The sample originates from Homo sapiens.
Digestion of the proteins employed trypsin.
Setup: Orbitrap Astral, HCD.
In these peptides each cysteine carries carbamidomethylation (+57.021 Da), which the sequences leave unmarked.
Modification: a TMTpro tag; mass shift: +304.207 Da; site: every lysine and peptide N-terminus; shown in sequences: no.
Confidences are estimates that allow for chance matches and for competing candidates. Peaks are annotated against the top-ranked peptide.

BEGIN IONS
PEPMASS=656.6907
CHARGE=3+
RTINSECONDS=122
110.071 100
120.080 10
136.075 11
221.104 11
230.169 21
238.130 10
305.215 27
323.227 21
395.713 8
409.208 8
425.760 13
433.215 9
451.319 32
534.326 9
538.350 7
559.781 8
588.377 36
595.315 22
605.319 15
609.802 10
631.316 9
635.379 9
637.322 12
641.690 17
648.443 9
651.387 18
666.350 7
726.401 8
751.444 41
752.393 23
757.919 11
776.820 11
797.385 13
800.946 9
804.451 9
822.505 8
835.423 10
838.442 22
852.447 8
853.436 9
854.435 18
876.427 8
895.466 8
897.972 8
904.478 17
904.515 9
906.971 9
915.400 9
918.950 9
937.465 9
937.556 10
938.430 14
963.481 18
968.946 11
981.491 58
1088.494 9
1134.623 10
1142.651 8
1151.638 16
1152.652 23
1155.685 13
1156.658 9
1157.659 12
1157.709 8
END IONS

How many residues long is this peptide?
11 residues in total.

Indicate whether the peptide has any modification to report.
No modifications to list.

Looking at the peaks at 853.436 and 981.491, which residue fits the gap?
The peaks are 128.055 apart, matching glutamine (Q) with residue mass 128.059.

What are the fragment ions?
- y1 +K, 451.32
- y2 +H, 588.38
- y3 +Y, 751.44
- y4++ +V, 425.76
- b3 +ENG, 605.32
- b4 +F, 752.39
- b5 +T, 853.44
- b6 +Q, 981.49
- b7++ +H, 559.78
- b5-H2O, 835.42
- b6-H2O, 963.48
- immonium H, 110.07
- immonium F, 120.08
- immonium Y, 136.08
- tag ion, 305.22

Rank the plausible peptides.
  ENGFTQHVYHK, probability 0.99